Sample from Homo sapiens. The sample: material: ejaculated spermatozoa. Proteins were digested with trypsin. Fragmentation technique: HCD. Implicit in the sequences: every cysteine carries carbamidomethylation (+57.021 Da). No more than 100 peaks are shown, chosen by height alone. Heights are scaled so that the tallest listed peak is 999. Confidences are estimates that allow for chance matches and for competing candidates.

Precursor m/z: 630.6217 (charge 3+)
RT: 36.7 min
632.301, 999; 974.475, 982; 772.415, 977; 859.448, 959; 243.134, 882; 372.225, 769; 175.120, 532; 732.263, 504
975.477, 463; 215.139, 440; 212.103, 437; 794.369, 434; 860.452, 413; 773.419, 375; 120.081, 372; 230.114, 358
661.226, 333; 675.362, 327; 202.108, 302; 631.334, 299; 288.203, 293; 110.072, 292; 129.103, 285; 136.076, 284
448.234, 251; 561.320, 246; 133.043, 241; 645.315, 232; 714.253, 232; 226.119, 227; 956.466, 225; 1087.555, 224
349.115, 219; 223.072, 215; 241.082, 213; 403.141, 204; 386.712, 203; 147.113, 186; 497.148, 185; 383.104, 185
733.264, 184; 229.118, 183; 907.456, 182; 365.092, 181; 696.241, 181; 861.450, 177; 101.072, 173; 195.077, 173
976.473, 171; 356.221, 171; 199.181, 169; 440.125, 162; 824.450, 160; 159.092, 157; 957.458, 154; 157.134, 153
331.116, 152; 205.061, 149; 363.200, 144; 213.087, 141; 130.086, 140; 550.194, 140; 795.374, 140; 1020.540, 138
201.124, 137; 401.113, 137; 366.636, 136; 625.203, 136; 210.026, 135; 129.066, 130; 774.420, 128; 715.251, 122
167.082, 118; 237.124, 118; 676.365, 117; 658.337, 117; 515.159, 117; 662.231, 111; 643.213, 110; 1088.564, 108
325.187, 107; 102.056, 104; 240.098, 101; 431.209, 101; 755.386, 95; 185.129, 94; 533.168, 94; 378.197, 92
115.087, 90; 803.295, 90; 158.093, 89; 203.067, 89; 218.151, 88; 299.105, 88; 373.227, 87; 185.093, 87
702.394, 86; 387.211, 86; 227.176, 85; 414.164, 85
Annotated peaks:
101.07,immonium Q
102.06,immonium E
133.04,immonium C(cam)
158.09,y1-NH3
175.12,y1
241.08,b2-H2O
288.20,y2
325.19,internal PNL
378.20,y6-NH3^2+
386.71,y6^2+
387.21,y6^2+ M+1
401.11,b3-H2O
403.14,internal CGGQ
414.16,internal DSPN
431.21,y3-NH3
448.23,y3
515.16,b5-H2O
533.17,b5
561.32,y4
643.21,b6-H2O
658.34,y5-NH3
661.23,b6
662.23,b6 M+1
675.36,y5
676.37,y5 M+1
714.25,b7-H2O
715.25,b7-H2O M+1
732.26,b7
733.26,b7 M+1
755.39,y6-NH3
772.42,y6
773.42,y6 M+1
774.42,y6 M+2
803.30,b8
859.45,y7
860.45,y7 M+1
861.45,y7 M+2
956.47,y8-H2O
974.48,y8
975.48,y8 M+1
976.47,y8 M+2
1087.56,y9
1088.56,y9 M+1
Candidate: [Acetyl]-ESCGGQAAIDSPNLCLR (99%)
Modified residues: acetylation on the N-terminus
Formula: C75H124N24O29S2
Calculated mass: 1888.8407 Da
Mass error: +1.3 ppm
Cleavages seen: 12 of 16
Order not shown by the fragments: E1-G5